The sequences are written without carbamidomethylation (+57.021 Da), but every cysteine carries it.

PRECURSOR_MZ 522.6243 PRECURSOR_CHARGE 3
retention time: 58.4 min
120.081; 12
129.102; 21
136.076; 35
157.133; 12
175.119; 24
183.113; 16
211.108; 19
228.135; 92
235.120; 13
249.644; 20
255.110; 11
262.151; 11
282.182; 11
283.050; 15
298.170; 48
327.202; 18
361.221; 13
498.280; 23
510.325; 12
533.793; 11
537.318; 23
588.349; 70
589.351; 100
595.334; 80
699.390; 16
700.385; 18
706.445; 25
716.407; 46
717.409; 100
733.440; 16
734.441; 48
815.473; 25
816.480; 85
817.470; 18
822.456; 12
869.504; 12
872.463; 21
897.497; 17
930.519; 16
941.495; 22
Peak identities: {"175.119": "y1", "262.151": "y2", "361.221": "y3", "498.280": "y4", "249.644": "y4++", "595.334": "y5", "298.170": "y5++", "822.456": "y8", "533.793": "y10++", "872.463": "b10", "717.409": "y14-H2O++", "255.110": "b4-H2O", "120.081": "F immonium"}
Best hit: GGSAVKPFAGVPHVSR (99%)
Modifications: none; Chemical formula: C70H112N22O19; Calculated monoisotopic mass: 1564.8474 Da; Precursor mass error: +2.3 ppm; Cleavages seen: 8 of 15; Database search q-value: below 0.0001; Protein: ESX-5 secretion system protein EccC5 (eccC5, P9WNA5); Protein positions: 534-549; Taxon: Mycobacterium tuberculosis; Residues whose order the peaks leave open: G1-K6, P7-F8, A9-G10
Probably mixed in: LNVQGGVLSR (2+, m/z 521.80): b2 228.135, b3 327.202, y6 588.349, y7 716.407, y8 815.473

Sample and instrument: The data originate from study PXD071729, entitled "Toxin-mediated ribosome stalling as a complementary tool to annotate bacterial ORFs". The sample is from Mycobacterium tuberculosis H37Rv. The sample was digested using trypsin. The instrument was Orbitrap Eclipse.